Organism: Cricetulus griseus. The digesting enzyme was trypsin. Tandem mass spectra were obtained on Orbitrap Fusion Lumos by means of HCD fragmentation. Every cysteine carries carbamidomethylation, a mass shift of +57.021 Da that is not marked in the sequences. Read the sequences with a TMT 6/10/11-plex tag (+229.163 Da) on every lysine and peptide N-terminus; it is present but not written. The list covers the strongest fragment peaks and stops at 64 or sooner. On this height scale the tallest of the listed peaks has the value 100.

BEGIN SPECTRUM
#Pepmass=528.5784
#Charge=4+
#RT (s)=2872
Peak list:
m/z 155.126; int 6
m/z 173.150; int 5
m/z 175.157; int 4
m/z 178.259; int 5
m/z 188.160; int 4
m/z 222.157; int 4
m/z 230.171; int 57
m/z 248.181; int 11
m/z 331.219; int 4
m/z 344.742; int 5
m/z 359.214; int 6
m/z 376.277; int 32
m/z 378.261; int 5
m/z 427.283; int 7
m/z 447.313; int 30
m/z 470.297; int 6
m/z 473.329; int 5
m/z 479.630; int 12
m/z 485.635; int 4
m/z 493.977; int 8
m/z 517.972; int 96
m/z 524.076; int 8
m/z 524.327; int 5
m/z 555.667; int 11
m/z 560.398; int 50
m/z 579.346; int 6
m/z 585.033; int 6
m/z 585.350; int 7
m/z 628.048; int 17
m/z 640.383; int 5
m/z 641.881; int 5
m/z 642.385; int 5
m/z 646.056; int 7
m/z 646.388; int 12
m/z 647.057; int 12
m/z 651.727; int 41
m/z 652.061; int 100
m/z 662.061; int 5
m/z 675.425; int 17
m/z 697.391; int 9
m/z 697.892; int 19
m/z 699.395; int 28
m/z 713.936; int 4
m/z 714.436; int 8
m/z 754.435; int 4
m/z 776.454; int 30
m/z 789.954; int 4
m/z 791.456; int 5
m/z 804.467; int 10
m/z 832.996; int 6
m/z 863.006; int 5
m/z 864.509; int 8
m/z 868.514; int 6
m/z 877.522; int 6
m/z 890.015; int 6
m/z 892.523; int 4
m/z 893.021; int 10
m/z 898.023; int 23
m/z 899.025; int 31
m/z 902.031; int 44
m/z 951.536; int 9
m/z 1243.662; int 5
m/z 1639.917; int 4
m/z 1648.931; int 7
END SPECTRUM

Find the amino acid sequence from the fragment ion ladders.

The neutral mass of the precursor (m/z 528.5784, 4+) is 2110.284 Da.

y series, read from the C-terminus, beginning at water plus a proton (19.018):
y1 376.277: +357.259 = K(+229.16)
y2 447.313: +71.036 = A
y3 560.398: +113.085 = L/I
y4 675.425: +115.027 = D
y5 804.467: +129.042 = E
y6 951.536: +147.069 = F
Subtract the last y ion from the whole peptide (MH+): 1159.76 = an unassigned stretch

Reading, N- to C-terminus: [gap 1159.76]FEDLAK (unresolved stretches are given as masses). L = Leu or Ile.

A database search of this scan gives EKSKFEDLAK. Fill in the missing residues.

1159.76 Da is [TMT6plex]-EK[TMT6plex]SK[TMT6plex], whose residues add up to 1159.753.
Peptide mass: 2110.281 Da (calculated).

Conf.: almost certain, 99%
Explained peaks:
y(1): 376.277
y(2): 447.313
y(3): 560.398
y(4): 675.425
y(5): 804.467
y(6): 951.536
y(9)+++: 585.033
b(1): 359.214
b(6)+++: 479.630
b(7)++: 776.454
b(7)+++: 517.972
b(8)++: 832.996
b(8)+++: 555.667
b(9)++: 868.514
b(9)+++: 579.346
y(7)-NH3++: 646.388
a(1): 331.219
precursor-H2O++++: 524.076
precursor-NH3++++: 524.327
intact tag: 230.171